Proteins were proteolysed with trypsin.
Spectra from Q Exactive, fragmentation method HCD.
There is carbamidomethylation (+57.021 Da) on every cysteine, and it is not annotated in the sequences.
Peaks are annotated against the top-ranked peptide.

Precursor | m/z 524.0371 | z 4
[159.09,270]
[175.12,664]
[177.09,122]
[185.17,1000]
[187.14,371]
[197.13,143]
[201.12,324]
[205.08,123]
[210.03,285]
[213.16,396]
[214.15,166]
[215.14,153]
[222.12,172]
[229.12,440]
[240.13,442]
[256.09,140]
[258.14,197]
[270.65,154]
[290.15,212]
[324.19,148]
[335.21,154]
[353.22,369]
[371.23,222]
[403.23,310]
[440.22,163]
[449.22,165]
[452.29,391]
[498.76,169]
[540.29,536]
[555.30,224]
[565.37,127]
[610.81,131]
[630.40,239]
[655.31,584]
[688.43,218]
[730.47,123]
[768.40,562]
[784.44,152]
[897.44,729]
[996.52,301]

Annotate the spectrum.
  175.12 y1 +R
  290.15 y2 +D
  403.23 y3 +I
  540.29 y4 +H
  270.65 y4 2+
  655.31 y5 +D
  768.40 y6 +L
  897.44 y7 +E
  449.22 y7 2+
  996.52 y8 +V
  498.76 y8 2+
  555.30 y9 2+ +L
  258.14 b2 +EK
  371.23 b3 +L
  440.22 y7-H2O 2+
  610.81 y10-NH3 2+
  240.13 b2-H2O
  353.22 b3-H2O
  452.29 b4-H2O
  565.37 b5-H2O
  185.17 int LV-CO
  201.12 int LD-CO
  213.16 int LV
  229.12 int LD

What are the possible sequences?
EKLVLDGTQLVELDHIDR
Confidence: near certain, 99%
Other contenders: n/a

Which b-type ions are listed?
b2 and b3.